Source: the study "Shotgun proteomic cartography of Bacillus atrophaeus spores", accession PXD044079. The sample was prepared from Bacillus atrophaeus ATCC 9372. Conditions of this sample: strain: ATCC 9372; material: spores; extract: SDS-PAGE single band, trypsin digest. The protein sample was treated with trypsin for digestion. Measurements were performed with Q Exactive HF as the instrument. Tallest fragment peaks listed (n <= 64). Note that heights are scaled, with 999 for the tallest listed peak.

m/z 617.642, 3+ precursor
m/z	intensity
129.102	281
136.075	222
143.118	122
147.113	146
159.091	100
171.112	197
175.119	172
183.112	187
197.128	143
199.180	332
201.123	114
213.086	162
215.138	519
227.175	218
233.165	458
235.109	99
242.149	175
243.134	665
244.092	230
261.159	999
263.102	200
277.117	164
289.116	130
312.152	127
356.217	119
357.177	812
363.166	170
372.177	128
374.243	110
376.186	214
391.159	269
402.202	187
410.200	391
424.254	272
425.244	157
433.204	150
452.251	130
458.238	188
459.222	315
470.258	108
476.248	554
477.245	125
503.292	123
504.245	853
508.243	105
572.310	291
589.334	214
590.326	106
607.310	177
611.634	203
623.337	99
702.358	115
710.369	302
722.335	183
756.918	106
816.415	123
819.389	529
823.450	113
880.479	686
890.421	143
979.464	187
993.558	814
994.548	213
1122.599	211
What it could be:
#1 LLEELSFEAPDVTMEK	99%
Modifications: none; Elemental formula: C82H131N17O29S; Matched intensity: 17%; Backbone bonds with an ion: 8 of 15; Measured neutral mass: 1849.904 Da; Residues the ladder does not order: E4-E8, T13-E15
Fragment ions:
147.11	y1
508.24	y4
607.31	y5
722.34	y6
819.39	y7
410.20	y7++
890.42	y8
227.18	b2
356.22	b3
129.10	y1-H2O
199.18	a2
611.63	p-H2O+++